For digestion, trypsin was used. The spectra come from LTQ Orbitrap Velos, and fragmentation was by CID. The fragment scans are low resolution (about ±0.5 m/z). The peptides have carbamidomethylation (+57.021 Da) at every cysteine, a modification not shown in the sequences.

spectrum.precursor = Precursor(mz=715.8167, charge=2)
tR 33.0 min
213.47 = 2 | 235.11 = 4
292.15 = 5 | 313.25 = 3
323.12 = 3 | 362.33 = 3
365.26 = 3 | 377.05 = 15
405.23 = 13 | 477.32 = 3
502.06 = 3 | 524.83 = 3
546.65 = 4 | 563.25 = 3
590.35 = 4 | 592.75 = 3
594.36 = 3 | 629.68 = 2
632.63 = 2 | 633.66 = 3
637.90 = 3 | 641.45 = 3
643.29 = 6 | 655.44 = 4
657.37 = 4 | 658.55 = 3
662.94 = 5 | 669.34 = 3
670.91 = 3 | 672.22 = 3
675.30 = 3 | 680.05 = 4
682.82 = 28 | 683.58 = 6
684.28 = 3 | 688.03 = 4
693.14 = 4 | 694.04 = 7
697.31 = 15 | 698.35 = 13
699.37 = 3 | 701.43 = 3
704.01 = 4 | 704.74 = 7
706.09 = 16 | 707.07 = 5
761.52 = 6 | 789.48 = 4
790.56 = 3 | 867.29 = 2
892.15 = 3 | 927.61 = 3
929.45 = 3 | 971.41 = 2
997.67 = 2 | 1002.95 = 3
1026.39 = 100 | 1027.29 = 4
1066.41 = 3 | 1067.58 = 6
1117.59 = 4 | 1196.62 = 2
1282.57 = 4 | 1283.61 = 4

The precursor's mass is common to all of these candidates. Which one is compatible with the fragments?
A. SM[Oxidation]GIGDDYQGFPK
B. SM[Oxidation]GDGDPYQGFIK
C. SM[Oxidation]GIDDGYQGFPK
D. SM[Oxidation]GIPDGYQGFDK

The answer is D. Matched b and y ion counts: 6 for A, 5 for B, 6 for C and 9 for D.

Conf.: confident, 98%
Marked peaks:
594.36  y5
929.45  y8
1026.39  y9
1196.62  y11
235.11  b2
292.15  b3
405.23  b4
377.05  a4
1027.29  y9 M+1